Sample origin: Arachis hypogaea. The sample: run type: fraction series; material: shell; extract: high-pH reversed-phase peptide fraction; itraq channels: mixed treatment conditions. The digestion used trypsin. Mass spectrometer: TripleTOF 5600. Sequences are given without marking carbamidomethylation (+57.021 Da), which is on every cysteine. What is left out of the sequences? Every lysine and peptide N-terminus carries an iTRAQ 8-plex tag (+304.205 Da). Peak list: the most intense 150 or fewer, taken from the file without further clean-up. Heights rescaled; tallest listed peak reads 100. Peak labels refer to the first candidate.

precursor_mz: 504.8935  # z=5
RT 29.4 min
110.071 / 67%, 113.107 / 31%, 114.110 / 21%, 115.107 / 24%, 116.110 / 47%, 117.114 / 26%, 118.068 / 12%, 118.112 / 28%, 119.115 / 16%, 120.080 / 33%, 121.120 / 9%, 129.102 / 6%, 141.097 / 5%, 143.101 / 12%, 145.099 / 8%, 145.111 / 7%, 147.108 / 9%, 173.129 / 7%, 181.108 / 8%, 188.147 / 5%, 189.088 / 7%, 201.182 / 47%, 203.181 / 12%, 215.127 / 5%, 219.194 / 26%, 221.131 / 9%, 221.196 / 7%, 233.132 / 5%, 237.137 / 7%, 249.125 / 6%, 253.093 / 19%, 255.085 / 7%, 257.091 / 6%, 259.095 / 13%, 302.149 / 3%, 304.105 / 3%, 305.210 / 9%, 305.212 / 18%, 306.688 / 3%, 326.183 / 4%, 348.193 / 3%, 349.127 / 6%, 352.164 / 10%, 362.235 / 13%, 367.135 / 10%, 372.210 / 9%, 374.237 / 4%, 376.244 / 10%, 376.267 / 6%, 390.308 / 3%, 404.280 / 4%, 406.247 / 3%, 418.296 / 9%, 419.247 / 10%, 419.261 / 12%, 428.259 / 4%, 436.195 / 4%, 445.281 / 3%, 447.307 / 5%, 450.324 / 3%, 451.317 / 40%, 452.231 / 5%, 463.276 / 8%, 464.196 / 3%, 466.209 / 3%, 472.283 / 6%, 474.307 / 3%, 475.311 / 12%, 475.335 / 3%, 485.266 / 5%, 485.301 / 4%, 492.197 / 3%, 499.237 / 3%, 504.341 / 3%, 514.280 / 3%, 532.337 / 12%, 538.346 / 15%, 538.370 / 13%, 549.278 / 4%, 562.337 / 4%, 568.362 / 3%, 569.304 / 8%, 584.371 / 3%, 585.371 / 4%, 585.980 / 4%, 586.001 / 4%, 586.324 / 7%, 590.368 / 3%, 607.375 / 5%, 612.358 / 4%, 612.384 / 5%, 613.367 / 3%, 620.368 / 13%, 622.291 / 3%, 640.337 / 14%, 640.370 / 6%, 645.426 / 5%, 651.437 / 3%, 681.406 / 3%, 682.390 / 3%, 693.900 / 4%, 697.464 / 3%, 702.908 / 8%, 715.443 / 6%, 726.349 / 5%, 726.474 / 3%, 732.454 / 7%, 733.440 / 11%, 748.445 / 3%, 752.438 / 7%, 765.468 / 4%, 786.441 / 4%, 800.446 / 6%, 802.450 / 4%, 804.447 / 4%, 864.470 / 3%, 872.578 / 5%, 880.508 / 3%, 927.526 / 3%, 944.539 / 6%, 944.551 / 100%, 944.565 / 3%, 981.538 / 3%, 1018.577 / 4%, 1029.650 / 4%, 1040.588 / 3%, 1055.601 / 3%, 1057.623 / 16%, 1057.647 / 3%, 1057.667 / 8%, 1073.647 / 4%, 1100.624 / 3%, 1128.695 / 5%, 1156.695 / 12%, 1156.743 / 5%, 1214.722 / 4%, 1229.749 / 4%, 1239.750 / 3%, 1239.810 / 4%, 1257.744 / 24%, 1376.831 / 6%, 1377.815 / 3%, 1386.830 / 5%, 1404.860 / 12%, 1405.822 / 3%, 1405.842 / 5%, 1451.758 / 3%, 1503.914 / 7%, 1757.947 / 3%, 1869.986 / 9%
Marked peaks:
- H immonium, 110.071
- reporter ion, 113.107
- reporter ion, 114.110
- reporter ion, 115.107
- reporter ion, 116.110
- reporter ion, 117.114
- reporter ion, 118.112
- reporter ion, 119.115
- reporter ion, 121.120
- intact tag, 305.210
- internal HDN, 367.135
- y4-18^2+, 374.237
- b1, 376.244
- b5-18^2+, 406.247
- y1, 451.317
- b2, 463.276
- y2, 538.346
- b13^3+, 586.001
- b9-18^2+, 620.368
- y3, 651.437
- b10-18^2+, 693.900
- b10^2+, 702.908
- b4-17, 715.443
- b4, 732.454
- y4-17, 748.445
- b11^2+, 752.438
- y4, 765.468
- y5, 880.508
- b6-17, 927.526
- b6, 944.551
- b7-17, 1040.588
- b7, 1057.623
- a8, 1128.695
- b8, 1156.695
- a9, 1229.749
- b9-18, 1239.750
- b9, 1257.744
- b10-18, 1386.830
- b14, 1869.986
Plausible peptides:
1) ASIRPDIVTFVHDNISK (0.99)
PTMs: only the fixed ones
Error: -0.4 ppm
Matched intensity: 45%
Bond coverage: 14 of 16
Precursor neutral mass: 2519.431 Da
Residues the ladder does not order: I3-R4, P5-D6